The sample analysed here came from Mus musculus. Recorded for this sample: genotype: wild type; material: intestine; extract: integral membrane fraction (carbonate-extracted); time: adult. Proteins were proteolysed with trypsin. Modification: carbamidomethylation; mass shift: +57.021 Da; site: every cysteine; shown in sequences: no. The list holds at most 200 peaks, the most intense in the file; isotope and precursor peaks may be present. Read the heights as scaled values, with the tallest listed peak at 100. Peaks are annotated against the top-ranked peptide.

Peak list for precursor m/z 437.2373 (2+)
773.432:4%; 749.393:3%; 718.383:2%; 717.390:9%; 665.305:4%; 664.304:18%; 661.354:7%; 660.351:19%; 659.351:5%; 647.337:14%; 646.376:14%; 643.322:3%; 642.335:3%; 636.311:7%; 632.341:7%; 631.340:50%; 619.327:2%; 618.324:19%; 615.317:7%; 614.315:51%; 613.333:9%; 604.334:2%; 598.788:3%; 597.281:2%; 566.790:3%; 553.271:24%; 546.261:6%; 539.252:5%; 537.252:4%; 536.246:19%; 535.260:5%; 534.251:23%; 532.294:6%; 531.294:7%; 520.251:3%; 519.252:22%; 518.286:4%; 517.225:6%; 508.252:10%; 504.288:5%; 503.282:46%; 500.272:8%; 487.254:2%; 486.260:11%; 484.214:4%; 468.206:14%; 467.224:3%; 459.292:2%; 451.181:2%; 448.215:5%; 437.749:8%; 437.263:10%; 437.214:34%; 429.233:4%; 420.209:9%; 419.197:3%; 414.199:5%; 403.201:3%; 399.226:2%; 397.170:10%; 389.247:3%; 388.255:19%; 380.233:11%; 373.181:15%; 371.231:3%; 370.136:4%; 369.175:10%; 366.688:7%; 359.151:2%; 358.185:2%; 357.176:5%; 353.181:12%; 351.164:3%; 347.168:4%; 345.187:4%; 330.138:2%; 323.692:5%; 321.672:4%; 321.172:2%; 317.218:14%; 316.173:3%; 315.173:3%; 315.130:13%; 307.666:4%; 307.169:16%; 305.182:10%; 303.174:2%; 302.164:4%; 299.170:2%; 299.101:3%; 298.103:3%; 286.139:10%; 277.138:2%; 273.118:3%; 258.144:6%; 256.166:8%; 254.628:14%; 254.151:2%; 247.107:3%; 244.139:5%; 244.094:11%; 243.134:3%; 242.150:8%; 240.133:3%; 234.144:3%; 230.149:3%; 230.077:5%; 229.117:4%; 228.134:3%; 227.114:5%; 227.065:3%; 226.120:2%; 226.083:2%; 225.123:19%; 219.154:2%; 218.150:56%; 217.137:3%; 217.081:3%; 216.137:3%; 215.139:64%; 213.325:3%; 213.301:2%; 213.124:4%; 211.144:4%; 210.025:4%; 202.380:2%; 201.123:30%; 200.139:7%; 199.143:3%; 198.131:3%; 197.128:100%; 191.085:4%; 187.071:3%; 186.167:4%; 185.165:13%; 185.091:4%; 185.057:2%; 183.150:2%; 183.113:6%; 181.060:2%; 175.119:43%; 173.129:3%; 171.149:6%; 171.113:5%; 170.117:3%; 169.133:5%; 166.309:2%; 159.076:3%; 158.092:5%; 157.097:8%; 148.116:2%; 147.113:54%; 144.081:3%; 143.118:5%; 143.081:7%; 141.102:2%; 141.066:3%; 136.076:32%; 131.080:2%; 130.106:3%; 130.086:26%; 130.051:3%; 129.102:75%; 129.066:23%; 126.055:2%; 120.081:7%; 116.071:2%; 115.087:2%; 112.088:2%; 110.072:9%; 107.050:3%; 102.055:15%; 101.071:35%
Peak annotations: 147.113: y1, 218.150: y2, 317.218: y3, 388.255: y4, 503.282: y5, 631.340: y6, 316.173: y6(2+), 243.134: b2, 129.102: y1-H2O, 130.086: y1-NH3, 200.139: y2-H2O, 201.123: y2-NH3, 371.231: y4-NH3, 486.260: y5-NH3, 613.333: y6-H2O, 614.315: y6-NH3, 307.169: y6-H2O(2+), 225.123: b2-H2O, 353.181: b3-H2O, 468.206: b4-H2O, 102.055: a1, 215.139: a2, 242.150: int(AVA), 286.139: int(DAV), 315.130: int(QDA), 357.176: int(IQD), 414.199: int(QDAV), 101.071: immonium Q, 130.106: y1-H2O M+1, 148.116: y1 M+1, 219.154: y2 M+1, 504.288: y5 M+1, 615.317: y6-NH3 M+1, 632.341: y6 M+1
Best match: EIQDAVAK [high, 99%]
Chemical formula: C37H64N10O14 | Calculated mass: 872.4603 Da | Error: -0.3 ppm | Explained intensity: 42% | Cleavages seen: 6 of 7 | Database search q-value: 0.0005 | Precursor neutral mass: 872.460 Da | Order not fixed by the main ion series: E1-I2
Another precursor seems to contribute: GVVVATGDR (2+, m/z 437.24): 157.097: b2, 175.119: y1, 256.166: b3, 347.168: y3, 448.215: y4, 519.252: y5, 618.324: y6, 717.390: y7